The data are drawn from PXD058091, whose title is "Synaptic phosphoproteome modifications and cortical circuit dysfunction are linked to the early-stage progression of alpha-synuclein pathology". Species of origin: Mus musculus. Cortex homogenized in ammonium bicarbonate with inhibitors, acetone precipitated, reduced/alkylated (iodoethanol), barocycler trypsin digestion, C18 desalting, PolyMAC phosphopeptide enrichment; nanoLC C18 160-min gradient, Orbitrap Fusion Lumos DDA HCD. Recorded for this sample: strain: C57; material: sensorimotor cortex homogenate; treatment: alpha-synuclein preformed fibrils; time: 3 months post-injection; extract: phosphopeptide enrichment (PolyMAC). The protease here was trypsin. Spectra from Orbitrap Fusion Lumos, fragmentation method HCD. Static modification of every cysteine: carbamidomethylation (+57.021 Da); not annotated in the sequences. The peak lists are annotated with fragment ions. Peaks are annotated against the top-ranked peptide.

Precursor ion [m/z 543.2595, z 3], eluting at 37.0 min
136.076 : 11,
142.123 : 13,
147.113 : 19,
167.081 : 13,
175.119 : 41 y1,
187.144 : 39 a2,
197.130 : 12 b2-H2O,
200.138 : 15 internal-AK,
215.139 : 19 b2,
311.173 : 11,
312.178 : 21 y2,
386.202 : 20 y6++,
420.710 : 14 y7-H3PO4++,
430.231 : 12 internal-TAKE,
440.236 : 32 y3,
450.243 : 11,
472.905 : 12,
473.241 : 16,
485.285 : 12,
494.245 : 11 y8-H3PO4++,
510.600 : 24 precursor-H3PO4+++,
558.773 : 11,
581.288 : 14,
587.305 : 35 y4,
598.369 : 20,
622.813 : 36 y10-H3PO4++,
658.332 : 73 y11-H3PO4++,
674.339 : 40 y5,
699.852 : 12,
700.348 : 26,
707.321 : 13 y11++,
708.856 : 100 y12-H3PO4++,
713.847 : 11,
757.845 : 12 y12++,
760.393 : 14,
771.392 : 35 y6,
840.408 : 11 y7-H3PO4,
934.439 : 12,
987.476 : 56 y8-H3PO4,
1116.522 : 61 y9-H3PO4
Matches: {"ITAKEFS(ph)PSFQHR": "99%"}
Modified residues: phosphorylation on S7; Chemical formula: C70H107N20O23P; Intensity explained: 75%; Backbone bonds with an ion: 8 of 12; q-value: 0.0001; From protein: Junctophilin-3 (Jph3, Q9ET77); Residues: 414-426; Species: Mus musculus